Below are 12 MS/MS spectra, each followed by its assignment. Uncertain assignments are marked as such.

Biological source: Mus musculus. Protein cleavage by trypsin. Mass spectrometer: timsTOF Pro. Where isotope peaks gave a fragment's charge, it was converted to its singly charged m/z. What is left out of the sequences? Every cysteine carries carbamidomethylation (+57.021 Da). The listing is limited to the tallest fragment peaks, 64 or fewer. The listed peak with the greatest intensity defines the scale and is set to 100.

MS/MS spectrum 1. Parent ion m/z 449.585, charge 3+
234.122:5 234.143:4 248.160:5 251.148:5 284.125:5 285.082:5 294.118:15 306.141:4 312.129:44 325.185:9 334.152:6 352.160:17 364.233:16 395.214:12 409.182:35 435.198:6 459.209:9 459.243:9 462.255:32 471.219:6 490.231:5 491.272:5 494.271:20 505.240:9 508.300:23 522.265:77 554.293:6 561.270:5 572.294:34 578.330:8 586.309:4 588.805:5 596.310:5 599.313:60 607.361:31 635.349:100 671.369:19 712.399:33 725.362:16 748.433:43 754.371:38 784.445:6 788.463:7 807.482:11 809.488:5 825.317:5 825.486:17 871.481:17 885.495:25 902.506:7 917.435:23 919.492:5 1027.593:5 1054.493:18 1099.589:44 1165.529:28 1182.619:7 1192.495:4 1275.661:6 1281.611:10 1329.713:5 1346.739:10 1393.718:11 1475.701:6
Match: QS[Dehydrated]NPLLIHVDTK 85%
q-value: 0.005; Organism: Mus musculus; Order taken from the database: Q1-N3, V9-D10, T11-K12
What each peak is:
234.122 5 ?
234.143 4 ?
248.160 5 y2
251.148 5 internal IH
284.125 5 ?
285.082 5 ?
294.118 15 b3-H2O
306.141 4 ?
312.129 44 b3
325.185 9 internal NPL
334.152 6 ?
352.160 17 internal HVD
364.233 16 internal LIH
395.214 12 ?
409.182 35 b4
435.198 6 ?
459.209 9 ?
459.243 9 ?
462.255 32 y4
471.219 6 ?
490.231 5 ?
491.272 5 ?
494.271 20 a5
505.240 9 b5-NH3
508.300 23 ?
522.265 77 b5
554.293 6 ?
561.270 5 ?
572.294 34 ?
578.330 8 ?
586.309 4 ?
588.805 5 ?
596.310 5 ?
599.313 60 y5
607.361 31 ?
635.349 100 b6
671.369 19 ?
712.399 33 y6
725.362 16 ?
748.433 43 b7
754.371 38 ?
784.445 6 ?
788.463 7 ?
807.482 11 ?
809.488 5 ?
825.317 5 ?
825.486 17 y7
871.481 17 ?
885.495 25 b8
902.506 7 ?
917.435 23 ?
919.492 5 ?
1027.593 5 ?
1054.493 18 ?
1099.589 44 b10
1165.529 28 ?
1182.619 7 b11-H2O
1192.495 4 ?
1275.661 6 ?
1281.611 10 ?
1329.713 5 ?
1346.739 10 parent
1393.718 11 ?
1475.701 6 ?

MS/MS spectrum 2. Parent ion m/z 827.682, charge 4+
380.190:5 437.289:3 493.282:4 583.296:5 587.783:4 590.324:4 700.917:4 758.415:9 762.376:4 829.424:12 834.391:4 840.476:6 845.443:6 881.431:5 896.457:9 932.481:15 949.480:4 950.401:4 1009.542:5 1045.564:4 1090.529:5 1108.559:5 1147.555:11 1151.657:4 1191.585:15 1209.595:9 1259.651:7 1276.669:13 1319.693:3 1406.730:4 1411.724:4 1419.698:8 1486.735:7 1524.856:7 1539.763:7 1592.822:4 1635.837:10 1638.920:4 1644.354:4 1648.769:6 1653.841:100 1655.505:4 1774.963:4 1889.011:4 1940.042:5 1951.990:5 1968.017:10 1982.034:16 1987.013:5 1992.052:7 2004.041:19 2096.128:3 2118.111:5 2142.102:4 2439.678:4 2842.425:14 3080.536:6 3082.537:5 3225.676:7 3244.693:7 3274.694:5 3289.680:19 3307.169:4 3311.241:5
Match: unassigned

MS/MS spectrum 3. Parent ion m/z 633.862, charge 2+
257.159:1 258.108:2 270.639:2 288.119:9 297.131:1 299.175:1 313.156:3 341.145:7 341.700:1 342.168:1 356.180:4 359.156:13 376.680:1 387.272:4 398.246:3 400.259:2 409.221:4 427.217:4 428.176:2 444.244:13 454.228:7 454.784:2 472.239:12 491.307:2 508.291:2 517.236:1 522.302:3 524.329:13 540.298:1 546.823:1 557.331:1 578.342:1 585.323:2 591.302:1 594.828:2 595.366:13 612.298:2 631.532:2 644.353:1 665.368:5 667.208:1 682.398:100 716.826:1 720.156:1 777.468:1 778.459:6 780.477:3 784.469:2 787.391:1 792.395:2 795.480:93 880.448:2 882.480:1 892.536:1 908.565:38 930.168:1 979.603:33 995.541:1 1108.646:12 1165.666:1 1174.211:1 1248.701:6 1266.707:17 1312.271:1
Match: TGEALISAHLVR 99%
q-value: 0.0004; Organism: Mus musculus; Order taken from the database: L10-R12
What each peak is:
257.159 1 y2-NH3
258.108 2 internal GEA
270.639 2 ?
288.119 9 b3
297.131 1 ?
299.175 1 ?
313.156 3 ?
341.145 7 b4-H2O
341.700 1 y6++
342.168 1 ?
356.180 4 ?
359.156 13 b4
376.680 1 ?
387.272 4 y3
398.246 3 y7++
400.259 2 ?
409.221 4 internal ISAH
427.217 4 ?
428.176 2 ?
444.244 13 a5
454.228 7 b5-H2O
454.784 2 y8++
472.239 12 b5
491.307 2 ?
508.291 2 ?
517.236 1 ?
522.302 3 ?
524.329 13 y4
540.298 1 ?
546.823 1 ?
557.331 1 a6
578.342 1 y5-NH3
585.323 2 b6
591.302 1 ?
594.828 2 ?
595.366 13 y5
612.298 2 ?
631.532 2 ?
644.353 1 ?
665.368 5 y6-NH3
667.208 1 ?
682.398 100 y6
716.826 1 ?
720.156 1 ?
777.468 1 y7-H2O
778.459 6 y7-NH3
780.477 3 ?
784.469 2 ?
787.391 1 ?
792.395 2 ?
795.480 93 y7
880.448 2 b9
882.480 1 ?
892.536 1 ?
908.565 38 y8
930.168 1 ?
979.603 33 y9
995.541 1 ?
1108.646 12 y10
1165.666 1 y11
1174.211 1 ?
1248.701 6 ?
1266.707 17 parent
1312.271 1 ?

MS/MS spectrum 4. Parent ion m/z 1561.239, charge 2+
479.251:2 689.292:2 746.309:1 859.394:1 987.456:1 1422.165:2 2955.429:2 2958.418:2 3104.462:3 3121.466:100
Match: LADQCTGLQGFLVFHSFGGGTGSGFTSLLM[Oxidation] 60%
What each peak is:
479.251 2 y4
689.292 2 b6
746.309 1 b7
859.394 1 b8
987.456 1 b9
1422.165 2 b28++
2955.429 2 ?
2958.418 2 ?
3104.462 3 ?
3121.466 100 parent

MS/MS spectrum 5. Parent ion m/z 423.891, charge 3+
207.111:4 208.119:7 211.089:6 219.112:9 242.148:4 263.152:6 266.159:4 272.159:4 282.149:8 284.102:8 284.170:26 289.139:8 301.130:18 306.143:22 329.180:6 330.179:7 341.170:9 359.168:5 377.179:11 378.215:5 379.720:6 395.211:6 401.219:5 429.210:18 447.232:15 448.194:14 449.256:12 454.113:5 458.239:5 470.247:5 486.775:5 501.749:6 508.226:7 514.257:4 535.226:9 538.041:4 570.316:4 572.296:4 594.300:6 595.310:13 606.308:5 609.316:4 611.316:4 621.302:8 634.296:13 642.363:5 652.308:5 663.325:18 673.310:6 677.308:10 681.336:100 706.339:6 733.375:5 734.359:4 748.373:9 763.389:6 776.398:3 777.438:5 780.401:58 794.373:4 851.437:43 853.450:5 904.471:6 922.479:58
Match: LSFAAVSFYHK 99%
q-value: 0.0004; Organism: Mus musculus; Order taken from the database: L1-F3, H10-K11
What each peak is:
207.111 4 ?
208.119 7 ?
211.089 6 ?
219.112 9 internal FA
242.148 4 internal AAV
263.152 6 ?
266.159 4 y2-H2O
272.159 4 ?
282.149 8 ?
284.102 8 ?
284.170 26 y2
289.139 8 y4-NH3++
301.130 18 internal YH
306.143 22 internal SFA
329.180 6 internal AAVS
330.179 7 b3-H2O
341.170 9 y5++
359.168 5 ?
377.179 11 internal SFAA
378.215 5 ?
379.720 6 ?
395.211 6 ?
401.219 5 b4-H2O
429.210 18 ?
447.232 15 y3
448.194 14 internal FYH
449.256 12 ?
454.113 5 ?
458.239 5 ?
470.247 5 ?
486.775 5 ?
501.749 6 ?
508.226 7 ?
514.257 4 ?
535.226 9 internal SFYH
538.041 4 ?
570.316 4 ?
572.296 4 ?
594.300 6 y4
595.310 13 ?
606.308 5 ?
609.316 4 ?
611.316 4 ?
621.302 8 ?
634.296 13 ?
642.363 5 ?
652.308 5 ?
663.325 18 y5-H2O
673.310 6 ?
677.308 10 ?
681.336 100 y5
706.339 6 ?
733.375 5 ?
734.359 4 ?
748.373 9 ?
763.389 6 ?
776.398 3 ?
777.438 5 ?
780.401 58 y6
794.373 4 ?
851.437 43 y7
853.450 5 ?
904.471 6 y8-H2O
922.479 58 y8

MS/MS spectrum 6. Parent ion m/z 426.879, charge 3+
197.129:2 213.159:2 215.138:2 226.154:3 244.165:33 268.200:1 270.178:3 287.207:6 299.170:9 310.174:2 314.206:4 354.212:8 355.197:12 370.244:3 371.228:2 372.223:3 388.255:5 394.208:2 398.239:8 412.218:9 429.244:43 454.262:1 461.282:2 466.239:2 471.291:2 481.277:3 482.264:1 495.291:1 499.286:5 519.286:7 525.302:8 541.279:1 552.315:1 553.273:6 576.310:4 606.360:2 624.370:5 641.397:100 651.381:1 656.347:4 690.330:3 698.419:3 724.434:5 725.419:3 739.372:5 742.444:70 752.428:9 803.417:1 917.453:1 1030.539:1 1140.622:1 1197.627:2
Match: TM[Oxidation]LNFHGVSTR 70%
What each peak is:
197.129 2 ?
213.159 2 ?
215.138 2 ?
226.154 3 ?
244.165 33 ?
268.200 1 ?
270.178 3 ?
287.207 6 ?
299.170 9 ?
310.174 2 ?
314.206 4 ?
354.212 8 ?
355.197 12 ?
370.244 3 ?
371.228 2 ?
372.223 3 ?
388.255 5 ?
394.208 2 ?
398.239 8 ?
412.218 9 b4-CH4SO
429.244 43 ?
454.262 1 ?
461.282 2 ?
466.239 2 ?
471.291 2 ?
481.277 3 ?
482.264 1 ?
495.291 1 ?
499.286 5 ?
519.286 7 y5
525.302 8 ?
541.279 1 ?
552.315 1 ?
553.273 6 ?
576.310 4 ?
606.360 2 ?
624.370 5 ?
641.397 100 ?
651.381 1 ?
656.347 4 y6
690.330 3 ?
698.419 3 ?
724.434 5 ?
725.419 3 ?
739.372 5 ?
742.444 70 ?
752.428 9 ?
803.417 1 y7
917.453 1 y8
1030.539 1 y9
1140.622 1 ?
1197.627 2 ?

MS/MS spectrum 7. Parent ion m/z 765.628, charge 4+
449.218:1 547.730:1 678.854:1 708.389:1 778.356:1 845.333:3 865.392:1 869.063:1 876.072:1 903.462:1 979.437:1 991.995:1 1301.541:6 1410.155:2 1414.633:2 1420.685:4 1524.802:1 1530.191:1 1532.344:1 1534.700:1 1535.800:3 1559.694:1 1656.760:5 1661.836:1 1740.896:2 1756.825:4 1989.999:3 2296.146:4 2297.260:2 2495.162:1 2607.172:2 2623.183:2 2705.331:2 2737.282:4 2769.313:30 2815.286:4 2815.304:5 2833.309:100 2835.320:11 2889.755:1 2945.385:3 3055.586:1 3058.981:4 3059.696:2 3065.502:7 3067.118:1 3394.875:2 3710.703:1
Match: IIPLEDM[Oxidation]NEFTAHILEVVNSHMM[Dioxidation]LSK 20% or IIPLEDM[Oxidation]NEFTAHILEVVNSHM[Dioxidation]MLSK 15%
What each peak is for the first candidate:
449.218 1 ?
547.730 1 ?
678.854 1 ?
708.389 1 ?
778.356 1 y6
845.333 3 ?
865.392 1 y7
869.063 1 ?
876.072 1 ?
903.462 1 ?
979.437 1 y8
991.995 1 ?
1301.541 6 ?
1410.155 2 ?
1414.633 2 ?
1420.685 4 ?
1524.802 1 ?
1530.191 1 ?
1532.344 1 ?
1534.700 1 ?
1535.800 3 ?
1559.694 1 ?
1656.760 5 ?
1661.836 1 ?
1740.896 2 y15
1756.825 4 ?
1989.999 3 ?
2296.146 4 ?
2297.260 2 ?
2495.162 1 ?
2607.172 2 ?
2623.183 2 y22
2705.331 2 ?
2737.282 4 ?
2769.313 30 y24-CH4SO
2815.286 4 ?
2815.304 5 y24-H2O
2833.309 100 y24
2835.320 11 ?
2889.755 1 ?
2945.385 3 ?
3055.586 1 ?
3058.981 4 ?
3059.696 2 ?
3065.502 7 ?
3067.118 1 ?
3394.875 2 ?
3710.703 1 ?

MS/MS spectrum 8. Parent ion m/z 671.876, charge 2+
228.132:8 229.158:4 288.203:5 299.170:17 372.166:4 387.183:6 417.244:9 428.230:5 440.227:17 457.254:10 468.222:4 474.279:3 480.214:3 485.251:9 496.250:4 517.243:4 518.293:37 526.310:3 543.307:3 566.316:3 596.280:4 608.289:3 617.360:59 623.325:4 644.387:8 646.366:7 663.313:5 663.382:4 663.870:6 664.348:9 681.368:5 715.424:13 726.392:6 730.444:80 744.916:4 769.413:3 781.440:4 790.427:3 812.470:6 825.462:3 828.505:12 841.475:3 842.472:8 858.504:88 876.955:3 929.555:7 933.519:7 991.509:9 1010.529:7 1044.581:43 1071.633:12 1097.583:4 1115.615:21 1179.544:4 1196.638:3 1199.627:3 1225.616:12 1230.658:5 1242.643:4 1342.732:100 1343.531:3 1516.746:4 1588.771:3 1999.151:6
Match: LNAWQLVTELR 99%
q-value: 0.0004; Organism: Mus musculus; Order taken from the database: L1-N2, L10-R11
What each peak is:
228.132 8 b2
229.158 4 ?
288.203 5 y2
299.170 17 b3
372.166 4 internal NAW
387.183 6 ?
417.244 9 y3
428.230 5 internal WQL
440.227 17 ?
457.254 10 a4
468.222 4 b4-NH3
474.279 3 ?
480.214 3 ?
485.251 9 b4
496.250 4 ?
517.243 4 ?
518.293 37 y4
526.310 3 ?
543.307 3 ?
566.316 3 ?
596.280 4 b5-NH3
608.289 3 ?
617.360 59 y5
623.325 4 ?
644.387 8 ?
646.366 7 ?
663.313 5 ?
663.382 4 ?
663.870 6 ?
664.348 9 ?
681.368 5 ?
715.424 13 ?
726.392 6 b6
730.444 80 y6
744.916 4 ?
769.413 3 ?
781.440 4 ?
790.427 3 ?
812.470 6 ?
825.462 3 b7
828.505 12 ?
841.475 3 y7-NH3
842.472 8 ?
858.504 88 y7
876.955 3 ?
929.555 7 ?
933.519 7 ?
991.509 9 ?
1010.529 7 ?
1044.581 43 y8
1071.633 12 ?
1097.583 4 ?
1115.615 21 y9
1179.544 4 ?
1196.638 3 ?
1199.627 3 ?
1225.616 12 ?
1230.658 5 ?
1242.643 4 ?
1342.732 100 ?
1343.531 3 ?
1516.746 4 ?
1588.771 3 ?
1999.151 6 ?

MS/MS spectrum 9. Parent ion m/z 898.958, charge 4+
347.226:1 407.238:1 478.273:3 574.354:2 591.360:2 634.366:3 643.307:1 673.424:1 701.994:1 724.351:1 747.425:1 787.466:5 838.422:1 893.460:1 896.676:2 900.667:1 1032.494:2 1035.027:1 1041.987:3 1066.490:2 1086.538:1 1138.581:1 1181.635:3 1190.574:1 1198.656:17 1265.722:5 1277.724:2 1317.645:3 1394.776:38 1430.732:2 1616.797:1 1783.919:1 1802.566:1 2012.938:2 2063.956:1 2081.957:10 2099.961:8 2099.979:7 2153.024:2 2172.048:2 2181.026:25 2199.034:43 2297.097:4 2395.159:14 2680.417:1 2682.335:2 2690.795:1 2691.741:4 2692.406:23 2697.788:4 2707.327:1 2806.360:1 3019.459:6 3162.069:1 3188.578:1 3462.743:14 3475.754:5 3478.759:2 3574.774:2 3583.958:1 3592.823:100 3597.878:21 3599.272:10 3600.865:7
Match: LGVHALSCHGWVLGEHGDSSVPVWS[Dehydrated]GVNVAGVSLK 85%
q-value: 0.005; Organism: Mus musculus; Order taken from the database: L1-H4, S7-C8, H9-G10, W11-V12, G14-E15, H16-S19, P22-V23, W24-V27, A30-V32, S33-K35
What each peak is:
347.226 1 y3
407.238 1 b4
478.273 3 b5
574.354 2 y6
591.360 2 b6
634.366 3 ?
643.307 1 ?
673.424 1 y7
701.994 1 ?
724.351 1 ?
747.425 1 y15++
787.466 5 y8
838.422 1 b8
893.460 1 ?
896.676 2 ?
900.667 1 ?
1032.494 2 b10
1035.027 1 ?
1041.987 3 ?
1066.490 2 ?
1086.538 1 ?
1138.581 1 y23++
1181.635 3 y12-NH3
1190.574 1 ?
1198.656 17 y12
1265.722 5 ?
1277.724 2 ?
1317.645 3 b12
1394.776 38 y14
1430.732 2 b13
1616.797 1 b15
1783.919 1 ?
1802.566 1 ?
2012.938 2 b19
2063.956 1 ?
2081.957 10 b20-H2O
2099.961 8 ?
2099.979 7 b20
2153.024 2 ?
2172.048 2 ?
2181.026 25 b21-H2O
2199.034 43 b21
2297.097 4 ?
2395.159 14 b23
2680.417 1 ?
2682.335 2 ?
2690.795 1 ?
2691.741 4 ?
2692.406 23 ?
2697.788 4 ?
2707.327 1 ?
2806.360 1 b27
3019.459 6 b29
3162.069 1 ?
3188.578 1 ?
3462.743 14 ?
3475.754 5 ?
3478.759 2 ?
3574.774 2 ?
3583.958 1 ?
3592.823 100 parent
3597.878 21 ?
3599.272 10 ?
3600.865 7 ?

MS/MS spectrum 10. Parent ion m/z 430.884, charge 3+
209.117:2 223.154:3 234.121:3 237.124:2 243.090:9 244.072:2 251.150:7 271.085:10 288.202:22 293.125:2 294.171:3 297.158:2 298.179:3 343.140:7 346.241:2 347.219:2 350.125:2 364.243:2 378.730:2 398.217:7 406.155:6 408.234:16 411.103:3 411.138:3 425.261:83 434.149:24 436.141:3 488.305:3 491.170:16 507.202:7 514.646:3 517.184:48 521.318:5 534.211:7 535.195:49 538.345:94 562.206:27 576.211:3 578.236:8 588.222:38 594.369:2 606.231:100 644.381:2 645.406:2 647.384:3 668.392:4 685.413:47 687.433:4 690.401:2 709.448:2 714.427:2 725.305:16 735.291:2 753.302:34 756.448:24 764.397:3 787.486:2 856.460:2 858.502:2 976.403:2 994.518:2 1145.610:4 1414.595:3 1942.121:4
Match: QCYT[Dehydrated]AFLHLR 85%
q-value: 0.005; Organism: Mus musculus; Order taken from the database: Q1-T4, L9-R10
What each peak is:
209.117 2 ?
223.154 3 internal LH-CO
234.121 3 ?
237.124 2 ?
243.090 9 ?
244.072 2 ?
251.150 7 internal LH
271.085 10 b2-H2O
288.202 22 y2
293.125 2 ?
294.171 3 ?
297.158 2 ?
298.179 3 ?
343.140 7 ?
346.241 2 ?
347.219 2 ?
350.125 2 ?
364.243 2 ?
378.730 2 y6++
398.217 7 internal FLH
406.155 6 ?
408.234 16 y3-NH3
411.103 3 ?
411.138 3 ?
425.261 83 y3
434.149 24 b3-H2O
436.141 3 ?
488.305 3 ?
491.170 16 ?
507.202 7 a4
514.646 3 ?
517.184 48 b4-H2O
521.318 5 y4-NH3
534.211 7 ?
535.195 49 b4
538.345 94 y4
562.206 27 ?
576.211 3 ?
578.236 8 a5
588.222 38 b5-H2O
594.369 2 ?
606.231 100 b5
644.381 2 ?
645.406 2 ?
647.384 3 ?
668.392 4 y5-NH3
685.413 47 y5
687.433 4 ?
690.401 2 ?
709.448 2 ?
714.427 2 ?
725.305 16 a6
735.291 2 b6-H2O
753.302 34 b6
756.448 24 y6
764.397 3 ?
787.486 2 ?
856.460 2 ?
858.502 2 ?
976.403 2 ?
994.518 2 ?
1145.610 4 ?
1414.595 3 ?
1942.121 4 ?

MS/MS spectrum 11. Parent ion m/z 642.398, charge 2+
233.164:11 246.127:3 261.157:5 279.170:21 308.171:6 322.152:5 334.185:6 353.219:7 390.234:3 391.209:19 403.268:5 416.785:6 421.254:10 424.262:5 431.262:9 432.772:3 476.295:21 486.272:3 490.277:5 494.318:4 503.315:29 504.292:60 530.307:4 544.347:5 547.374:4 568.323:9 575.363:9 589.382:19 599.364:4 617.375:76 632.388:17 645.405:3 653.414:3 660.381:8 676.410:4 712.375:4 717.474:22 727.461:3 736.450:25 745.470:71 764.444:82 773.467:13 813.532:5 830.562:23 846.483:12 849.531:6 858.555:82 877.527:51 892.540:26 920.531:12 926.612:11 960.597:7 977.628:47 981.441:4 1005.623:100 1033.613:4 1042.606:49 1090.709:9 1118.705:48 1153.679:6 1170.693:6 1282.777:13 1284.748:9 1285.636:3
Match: LKPVHGLIFLF 99%
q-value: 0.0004; Organism: Mus musculus; Order taken from the database: P3-V4
What each peak is:
233.164 11 ?
246.127 3 ?
261.157 5 y2-H2O
279.170 21 y2
308.171 6 internal HGL
322.152 5 ?
334.185 6 internal PVH
353.219 7 ?
390.234 3 ?
391.209 19 internal PVHG
403.268 5 ?
416.785 6 ?
421.254 10 internal HGLI
424.262 5 ?
431.262 9 internal GLIF
432.772 3 ?
476.295 21 ?
486.272 3 ?
490.277 5 ?
494.318 4 ?
503.315 29 b9++
504.292 60 internal PVHGL
530.307 4 ?
544.347 5 ?
547.374 4 a5
568.323 9 ?
575.363 9 b5
589.382 19 ?
599.364 4 ?
617.375 76 internal PVHGLI
632.388 17 b6
645.405 3 ?
653.414 3 ?
660.381 8 ?
676.410 4 ?
712.375 4 ?
717.474 22 a7
727.461 3 b7-H2O
736.450 25 ?
745.470 71 b7
764.444 82 ?
773.467 13 ?
813.532 5 ?
830.562 23 a8
846.483 12 y7
849.531 6 ?
858.555 82 b8
877.527 51 ?
892.540 26 ?
920.531 12 ?
926.612 11 ?
960.597 7 ?
977.628 47 a9
981.441 4 ?
1005.623 100 b9
1033.613 4 ?
1042.606 49 y9
1090.709 9 a10
1118.705 48 b10
1153.679 6 y10-NH3
1170.693 6 y10
1282.777 13 ?
1284.748 9 ?
1285.636 3 ?

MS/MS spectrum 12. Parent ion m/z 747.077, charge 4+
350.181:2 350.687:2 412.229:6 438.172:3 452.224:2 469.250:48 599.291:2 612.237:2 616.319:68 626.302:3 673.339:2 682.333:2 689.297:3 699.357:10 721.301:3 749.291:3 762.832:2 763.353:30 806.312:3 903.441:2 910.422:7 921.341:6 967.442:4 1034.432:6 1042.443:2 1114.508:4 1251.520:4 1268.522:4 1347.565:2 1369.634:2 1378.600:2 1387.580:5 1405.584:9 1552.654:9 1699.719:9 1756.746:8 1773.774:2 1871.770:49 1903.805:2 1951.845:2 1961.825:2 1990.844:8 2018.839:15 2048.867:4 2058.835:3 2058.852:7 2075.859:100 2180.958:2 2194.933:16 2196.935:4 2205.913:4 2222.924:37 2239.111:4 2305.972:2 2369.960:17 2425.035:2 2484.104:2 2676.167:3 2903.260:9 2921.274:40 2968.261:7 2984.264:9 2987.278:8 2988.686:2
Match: DGHQSSHGDIFSHFFGDFGFM[Oxidation]FGGT[Dehydrated]PR 85%
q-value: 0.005; Organism: Mus musculus; Order taken from the database: D1-H3, F11-S12, G24-R27
What each peak is:
350.181 2 ?
350.687 2 ?
412.229 6 y4
438.172 3 b4
452.224 2 y5-NH3
469.250 48 y5
599.291 2 y6-NH3
612.237 2 b6
616.319 68 y6
626.302 3 ?
673.339 2 ?
682.333 2 ?
689.297 3 ?
699.357 10 y7-CH4SO
721.301 3 a7
749.291 3 b7
762.832 2 ?
763.353 30 y7
806.312 3 b8
903.441 2 y9-CH4SO
910.422 7 y8
921.341 6 b9
967.442 4 y9
1034.432 6 b10
1042.443 2 ?
1114.508 4 y10
1251.520 4 ?
1268.522 4 b12
1347.565 2 ?
1369.634 2 y13-CH4SO
1378.600 2 ?
1387.580 5 b13-H2O
1405.584 9 b13
1552.654 9 b14
1699.719 9 b15
1756.746 8 b16
1773.774 2 ?
1871.770 49 b17
1903.805 2 ?
1951.845 2 y17
1961.825 2 ?
1990.844 8 a18
2018.839 15 b18
2048.867 4 ?
2058.835 3 b19-NH3
2058.852 7 ?
2075.859 100 b19
2180.958 2 ?
2194.933 16 a20
2196.935 4 ?
2205.913 4 b20-NH3
2222.924 37 b20
2239.111 4 ?
2305.972 2 b21-CH4SO
2369.960 17 b21
2425.035 2 ?
2484.104 2 y23-CH4SO
2676.167 3 y24
2903.260 9 ?
2921.274 40 ?
2968.261 7 ?
2984.264 9 ?
2987.278 8 ?
2988.686 2 ?